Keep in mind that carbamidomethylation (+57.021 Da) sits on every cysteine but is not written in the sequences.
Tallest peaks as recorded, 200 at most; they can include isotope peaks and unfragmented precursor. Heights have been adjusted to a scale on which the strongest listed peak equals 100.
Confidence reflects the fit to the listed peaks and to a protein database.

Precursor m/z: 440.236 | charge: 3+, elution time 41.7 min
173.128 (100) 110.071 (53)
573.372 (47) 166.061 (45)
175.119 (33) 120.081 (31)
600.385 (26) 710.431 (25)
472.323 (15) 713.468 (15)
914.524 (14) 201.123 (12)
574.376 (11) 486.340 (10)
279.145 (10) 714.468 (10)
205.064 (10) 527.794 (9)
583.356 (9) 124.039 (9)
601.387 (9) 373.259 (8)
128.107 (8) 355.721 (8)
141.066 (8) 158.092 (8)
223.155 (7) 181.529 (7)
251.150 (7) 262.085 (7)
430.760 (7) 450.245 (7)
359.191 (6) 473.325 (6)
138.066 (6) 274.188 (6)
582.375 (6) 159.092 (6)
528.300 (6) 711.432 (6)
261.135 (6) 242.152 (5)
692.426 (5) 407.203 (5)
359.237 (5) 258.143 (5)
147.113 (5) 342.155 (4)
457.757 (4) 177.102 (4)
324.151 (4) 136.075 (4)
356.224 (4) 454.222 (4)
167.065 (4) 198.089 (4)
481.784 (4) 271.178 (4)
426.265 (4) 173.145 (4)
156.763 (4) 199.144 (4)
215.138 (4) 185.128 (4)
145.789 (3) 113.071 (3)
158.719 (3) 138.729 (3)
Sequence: SLGM[Oxidation]GFHSLVVR, probability 0.99
Chemical formula: C58H95N17O16S; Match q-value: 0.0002; Source protein: Solute carrier organic anion transporter family member 1B2 (Slco1b2, Q9JJL3); Neutral mass: 1317.686 Da; Order not fixed by the main ion series: S1-L2, G5-F6
Ions assigned: y1 +R (175.119) | y2 +V (274.188) | y3 +V (373.259) | y4 +L (486.340) | y5 +S (573.372) | y6 +H (710.431) | y6^2+ (355.721) | y8 +GF (914.524) | b2 +SL (201.123) | b3 +G (258.143) | y1-NH3 (158.092) | y6-H2O (692.426) | a2 (173.128) | int VV (199.144) | int GM[Oxidation] (205.064) | int GM[Oxidation]G (262.085) | int GFH (342.155) | imm. H (110.071) | imm. F (120.081) | y6^2+ iso1 (356.224) | y5 iso1 (574.376) | y6 iso1 (711.432)

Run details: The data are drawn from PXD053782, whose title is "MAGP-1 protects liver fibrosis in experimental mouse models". The sample under study is from Mus musculus. The protease used was trypsin. The instrument in this experiment was LTQ Orbitrap Elite; ions were fragmented by HCD.